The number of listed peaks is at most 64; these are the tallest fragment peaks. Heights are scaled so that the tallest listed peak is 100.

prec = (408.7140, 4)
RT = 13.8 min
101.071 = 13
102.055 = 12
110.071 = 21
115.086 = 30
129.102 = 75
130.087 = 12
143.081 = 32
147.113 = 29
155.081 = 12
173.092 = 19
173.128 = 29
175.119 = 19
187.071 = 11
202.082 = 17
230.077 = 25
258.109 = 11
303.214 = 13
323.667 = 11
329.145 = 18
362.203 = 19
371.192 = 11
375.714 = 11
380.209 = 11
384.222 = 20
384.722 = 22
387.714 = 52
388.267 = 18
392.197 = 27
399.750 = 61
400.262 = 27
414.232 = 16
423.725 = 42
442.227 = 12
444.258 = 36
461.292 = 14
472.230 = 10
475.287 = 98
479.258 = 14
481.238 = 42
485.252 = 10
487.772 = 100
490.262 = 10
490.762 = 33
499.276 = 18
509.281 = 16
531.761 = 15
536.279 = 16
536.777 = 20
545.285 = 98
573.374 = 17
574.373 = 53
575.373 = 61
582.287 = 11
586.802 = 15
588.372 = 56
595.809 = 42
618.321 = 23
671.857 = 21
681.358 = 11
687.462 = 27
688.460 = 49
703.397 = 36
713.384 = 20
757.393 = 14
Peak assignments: y1 +K (147.113) | y2 +R (303.214) | y6(2+) (387.714) | y7(2+) +I (444.258) | y8(2+) +S (487.772) | y9(2+) +D (545.285) | y10(2+) +T (595.809) | b2 +AA (143.081) | b4 +EG (329.145) | b5 +L (442.227) | y1-H2O (129.102) | y1-NH3 (130.087) | y6-NH3 (757.393) | y8-NH3(2+) (479.258) | y9-H2O(2+) (536.279) | y9-NH3(2+) (536.777) | y10-H2O(2+) (586.802) | y12-H2O(2+) (671.857) | a2 (115.086) | a5 (414.232) | int AEG (258.109) | int AEGL (371.192) | imm E (102.055)
Candidate: AAEGLTDSIAERDRK
Est. probability: 99%
Calculated monoisotopic mass: 1630.8275 Da; Share of listed intensity explained: 40%; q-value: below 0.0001; From protein: Cytidylate kinase (cmk, B2UPF4); Protein positions: 156-170; Organism: Akkermansia muciniphila

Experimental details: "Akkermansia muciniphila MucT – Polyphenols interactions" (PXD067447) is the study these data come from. Biological source: Akkermansia muciniphila ATCC BAA-835. Sample conditions: strain: MucT (ATCC BAA-835); material: cells; medium: basal medium; treatment: vehicle control; time: 21 h. Enzyme used for proteolysis: trypsin. Spectra from Orbitrap Exploris 480, fragmentation method HCD.